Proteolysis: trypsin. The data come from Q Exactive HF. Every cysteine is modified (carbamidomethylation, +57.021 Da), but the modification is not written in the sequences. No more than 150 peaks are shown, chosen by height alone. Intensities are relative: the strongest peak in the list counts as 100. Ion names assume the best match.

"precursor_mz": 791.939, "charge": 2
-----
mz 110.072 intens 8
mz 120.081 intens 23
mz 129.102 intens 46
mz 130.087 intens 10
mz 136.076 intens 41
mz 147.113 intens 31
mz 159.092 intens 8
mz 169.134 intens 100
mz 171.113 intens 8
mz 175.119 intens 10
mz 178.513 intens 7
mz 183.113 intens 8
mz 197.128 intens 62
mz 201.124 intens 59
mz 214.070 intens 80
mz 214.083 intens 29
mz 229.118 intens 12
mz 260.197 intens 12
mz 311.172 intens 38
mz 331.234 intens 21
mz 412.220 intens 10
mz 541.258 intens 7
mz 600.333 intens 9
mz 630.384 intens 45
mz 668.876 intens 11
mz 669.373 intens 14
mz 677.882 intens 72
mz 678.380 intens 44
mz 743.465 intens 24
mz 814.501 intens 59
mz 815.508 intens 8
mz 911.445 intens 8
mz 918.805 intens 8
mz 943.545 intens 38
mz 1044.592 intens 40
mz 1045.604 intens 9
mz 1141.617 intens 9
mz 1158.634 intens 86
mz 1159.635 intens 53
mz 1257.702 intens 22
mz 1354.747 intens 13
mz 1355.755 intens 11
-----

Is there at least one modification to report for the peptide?
No modifications to list.

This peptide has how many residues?
Its length is 15 residues.

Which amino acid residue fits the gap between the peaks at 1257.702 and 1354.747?
Difference 97.045, in line with proline (P) (residue mass 97.053).

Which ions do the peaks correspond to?
147.113 -> y1 +K; 260.197 -> y2 +L; 331.234 -> y3 +A; 630.384 -> y6 +GEL; 743.465 -> y7 +L; 814.501 -> y8 +A; 943.545 -> y9 +E; 1044.592 -> y10 +T; 1158.634 -> y11 +N; 1257.702 -> y12 +V; 1354.747 -> y13 +P; 677.882 -> y13²⁺; 229.118 -> b2 +EV; 129.102 -> y1-H2O; 130.087 -> y1-NH3; 1141.617 -> y11-NH3; 668.876 -> y13-H2O²⁺; 669.373 -> y13-NH3²⁺; 201.124 -> a2; 169.134 -> int(VP-CO); 171.113 -> int(LG); 197.128 -> int(VP); 311.172 -> int(PVN); 412.220 -> int(PVNT); 541.258 -> int(PVNTE); 678.380 -> y13²⁺ iso1; 815.508 -> y8 iso1; 1045.604 -> y10 iso1; 1159.635 -> y11 iso1; 1355.755 -> y13 iso1

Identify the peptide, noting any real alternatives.
#1 EVPVNTEALGELALK - 0.99

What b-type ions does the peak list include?
b2.